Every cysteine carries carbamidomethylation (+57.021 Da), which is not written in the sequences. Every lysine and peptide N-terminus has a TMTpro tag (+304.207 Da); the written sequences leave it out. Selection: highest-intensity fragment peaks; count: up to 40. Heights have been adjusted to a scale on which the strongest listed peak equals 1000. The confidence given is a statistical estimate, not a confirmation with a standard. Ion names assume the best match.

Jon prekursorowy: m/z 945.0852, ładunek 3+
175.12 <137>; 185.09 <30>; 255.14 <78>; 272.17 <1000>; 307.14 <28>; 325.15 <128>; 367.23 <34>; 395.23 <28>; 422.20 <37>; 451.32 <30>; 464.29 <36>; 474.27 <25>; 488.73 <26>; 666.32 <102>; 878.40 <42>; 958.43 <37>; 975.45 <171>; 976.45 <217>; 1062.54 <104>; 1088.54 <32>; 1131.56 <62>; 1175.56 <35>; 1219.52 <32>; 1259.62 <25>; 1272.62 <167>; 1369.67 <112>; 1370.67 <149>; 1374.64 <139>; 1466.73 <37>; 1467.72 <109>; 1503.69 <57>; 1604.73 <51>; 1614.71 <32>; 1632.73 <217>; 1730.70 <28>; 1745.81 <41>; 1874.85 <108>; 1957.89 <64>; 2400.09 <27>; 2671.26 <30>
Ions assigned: 175.12 is y1, 255.14 is y2-NH3, 272.17 is y2, 422.20 is y7-H2O²⁺, 1062.54 is b6, 1131.56 is b7-H3PO4, 1259.62 is b8-H3PO4, 1374.64 is b9-H3PO4, 1503.69 is b10-H3PO4, 1632.73 is b11-H3PO4, 1730.70 is b11, 1745.81 is b12-H3PO4, 1874.85 is b13-H3PO4
Call: DRLEEDS(+79.97)QDEEIEM(+15.99)LVDDPR [almost certain]
Modified residues: phosphorylation on S7 and oxidation on M14; Mass error: +0.2 ppm; Explained intensity: 53%; Bond coverage: 4 of 19; Protein match: FERM domain-containing protein 6 (Frmd6, Q8C0V9); Residues: 444-463

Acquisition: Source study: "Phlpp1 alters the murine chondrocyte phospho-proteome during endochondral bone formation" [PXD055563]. The sample is from Mus musculus. Sample details: material: chondrocytes; extract: phosphopeptide enriched (Fe-NTA); fraction: 08. Proteolysis was carried out with trypsin. The data come from Orbitrap Fusion Lumos.